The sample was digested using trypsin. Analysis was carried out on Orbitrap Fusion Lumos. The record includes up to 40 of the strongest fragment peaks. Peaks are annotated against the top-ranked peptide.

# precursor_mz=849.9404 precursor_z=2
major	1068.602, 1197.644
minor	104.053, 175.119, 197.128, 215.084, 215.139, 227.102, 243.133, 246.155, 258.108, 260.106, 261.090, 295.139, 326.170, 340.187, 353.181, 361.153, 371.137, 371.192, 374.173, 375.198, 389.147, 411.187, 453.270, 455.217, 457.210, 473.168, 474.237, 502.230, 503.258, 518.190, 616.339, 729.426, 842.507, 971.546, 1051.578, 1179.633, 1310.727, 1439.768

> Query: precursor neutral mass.
Evaluating 2 × (m/z − 1.00728) gives 1697.866 Da.

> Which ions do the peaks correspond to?
y1 at 175.119; y2 at 246.155; y3 at 375.198; y4 at 503.258; y5 at 616.339; y6 at 729.426; y7 at 842.507; y8 at 971.546; y9 at 1068.602; y10 at 1197.644; y11 at 1310.727; y12 at 1439.768; b3 at 260.106; b4 at 389.147; b5 at 502.230; y9-17 at 1051.578; y10-18 at 1179.633; b4-18 at 371.137; a4 at 361.153; a5 at 474.237; internal EL-28 at 215.139; internal EP at 227.102; internal EL at 243.133; internal QE at 258.108; internal ME at 261.090; internal LEP at 340.187; internal LQE-18 at 353.181; internal LQE at 371.192; internal MEL at 374.173; internal PELL at 453.270; M immonium at 104.053

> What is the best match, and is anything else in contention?
GAMELEPELLLQEAR
P(correct): 99%